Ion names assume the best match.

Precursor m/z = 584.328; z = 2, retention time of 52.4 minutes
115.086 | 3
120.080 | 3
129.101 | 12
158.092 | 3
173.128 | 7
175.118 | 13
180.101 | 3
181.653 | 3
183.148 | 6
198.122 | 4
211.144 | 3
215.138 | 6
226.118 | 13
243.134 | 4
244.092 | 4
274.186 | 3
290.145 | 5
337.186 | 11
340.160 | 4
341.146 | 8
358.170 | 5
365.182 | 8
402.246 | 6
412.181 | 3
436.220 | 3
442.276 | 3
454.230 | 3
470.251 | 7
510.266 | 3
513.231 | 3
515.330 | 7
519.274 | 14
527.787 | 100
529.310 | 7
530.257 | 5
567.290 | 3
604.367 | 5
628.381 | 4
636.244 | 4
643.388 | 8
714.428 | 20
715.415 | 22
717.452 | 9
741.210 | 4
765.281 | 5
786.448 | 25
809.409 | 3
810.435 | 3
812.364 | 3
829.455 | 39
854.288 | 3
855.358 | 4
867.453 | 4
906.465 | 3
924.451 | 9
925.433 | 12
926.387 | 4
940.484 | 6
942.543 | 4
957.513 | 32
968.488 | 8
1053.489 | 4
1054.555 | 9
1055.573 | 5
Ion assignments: 175.118 -> y1, 274.186 -> y2, 402.246 -> y3, 515.330 -> y4, 643.388 -> y5, 714.428 -> y6, 829.455 -> y7, 957.513 -> y8, 1054.555 -> y9, 527.787 -> y9^2, 211.144 -> b2, 454.230 -> b4, 158.092 -> y1-17, 940.484 -> y8-17, 470.251 -> y8-18^2, 519.274 -> y9-17^2, 436.220 -> b4-18, 183.148 -> a2, 198.122 -> internal PQ-28, 226.118 -> internal PQ, 244.092 -> internal QD, 341.146 -> internal PQD, 412.181 -> internal PQDA
Assignment: IPQDAQLQVR - near certain
Modified residues: none
Explained intensity: 56%
Backbone bonds with an ion: 9 of 9

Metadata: This sample is of Mycobacterium tuberculosis H37Rv origin. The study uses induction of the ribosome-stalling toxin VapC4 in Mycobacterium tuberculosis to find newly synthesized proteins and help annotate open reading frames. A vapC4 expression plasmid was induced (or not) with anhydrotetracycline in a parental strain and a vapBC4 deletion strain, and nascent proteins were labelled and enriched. The peptides result from digestion with trypsin. Instrument: Orbitrap Eclipse.